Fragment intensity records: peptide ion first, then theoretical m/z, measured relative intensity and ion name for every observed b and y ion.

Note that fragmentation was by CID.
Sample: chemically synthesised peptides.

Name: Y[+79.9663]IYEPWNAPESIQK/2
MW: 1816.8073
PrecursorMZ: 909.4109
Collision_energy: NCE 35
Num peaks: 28
275.171 1 y2
357.121 3 b2
388.255 2 y3
443.735 1 y8^2
475.287 8 y4
520.184 21 b3
536.775 1 y9^2
585.301 13 y10^2
604.330 2 y5
649.227 47 b4
649.822 8 y11^2
701.383 69 y6
731.354 4 y12^2
746.280 5 b5
772.420 42 y7
787.896 10 y13^2
886.463 42 y8
932.359 15 b6
1046.402 24 b7
1072.542 7 y9
1117.439 44 b8
1169.595 100 y10
1214.492 1 b9
1298.638 24 y11
1343.534 6 b10
1430.566 2 b11
1543.651 3 b12
1671.709 6 b13

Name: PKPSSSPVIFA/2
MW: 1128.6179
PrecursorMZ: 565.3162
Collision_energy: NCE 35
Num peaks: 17
226.155 18 b2
237.123 46 y2
341.182 2 b7^2
350.207 7 y3
390.716 2 b8^2
410.240 2 b4
447.258 23 b9^2
449.276 2 y4
497.272 5 b5
520.792 53 b10^2
546.329 12 y5
584.304 10 b6
633.361 3 y6
681.357 1 b7
780.425 30 b8
893.509 100 b9
904.477 41 y9

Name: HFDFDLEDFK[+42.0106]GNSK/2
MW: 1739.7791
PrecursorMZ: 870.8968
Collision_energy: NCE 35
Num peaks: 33
285.135 28 b2
348.188 3 y3
400.162 15 b3
405.209 18 y4
419.209 1 y7^2
540.272 2 y9^2
547.230 10 b4
575.315 16 y5
597.786 2 y10^2
662.257 45 b5
668.796 4 b10^2
671.320 5 y11^2
697.307 2 b11^2
722.383 68 y6
728.833 3 y12^2
754.328 2 b12^2
775.341 23 b6
797.844 10 b13^2
802.367 12 y13^2
837.410 45 y7
904.384 27 b7
966.453 42 y8
1019.411 50 b8
1079.537 56 y9
1166.479 17 b9
1194.564 28 y10
1336.584 30 b10
1341.632 53 y11
1393.606 7 b11
1456.659 100 y12
1507.649 10 b12
1594.681 5 b13
1603.728 24 y13

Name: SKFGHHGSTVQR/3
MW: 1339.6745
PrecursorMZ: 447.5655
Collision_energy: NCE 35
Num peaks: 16
216.134 8 b2
324.177 1 y6^2
347.675 7 b6^2
363.203 2 b3
376.185 3 b7^2
392.707 13 y7^2
402.246 2 y3
420.224 2 b4
461.236 6 y8^2
489.747 10 y9^2
503.294 2 y4
557.283 6 b5
563.281 100 y10^2
590.326 3 y5
647.347 10 y6
784.406 3 y7

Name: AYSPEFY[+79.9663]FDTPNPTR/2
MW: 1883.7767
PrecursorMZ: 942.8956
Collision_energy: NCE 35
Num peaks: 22
373.219 4 y3
487.262 1 y4
548.235 1 b5
584.315 22 y5
669.282 2 y10^2
685.363 18 y6
695.304 3 b6
733.803 2 y11^2
782.329 100 y12^2
800.390 6 y7
825.845 43 y13^2
907.377 6 y14^2
947.458 3 y8
1085.402 3 b8
1190.488 11 y9
1200.429 6 b9
1301.476 9 b10
1337.556 8 y10
1512.572 3 b12
1563.652 5 y12
1650.684 1 y13
1710.672 2 b14

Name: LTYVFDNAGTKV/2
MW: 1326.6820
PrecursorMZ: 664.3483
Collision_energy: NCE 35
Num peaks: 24
215.139 10 b2
246.181 10 y2
347.229 4 y3
378.202 11 b3
404.250 8 y4
426.217 3 y8^2
475.287 7 y5
477.271 23 b4
557.282 35 y10^2
589.330 17 y6
605.809 100 b11^2
607.806 14 y11^2
624.339 17 b5
704.357 26 y7
739.366 10 b6
851.426 68 y8
853.409 14 b7
924.446 7 b8
950.494 25 y9
981.468 4 b9
1082.515 22 b10
1113.557 39 y10
1210.610 4 b11
1214.605 1 y11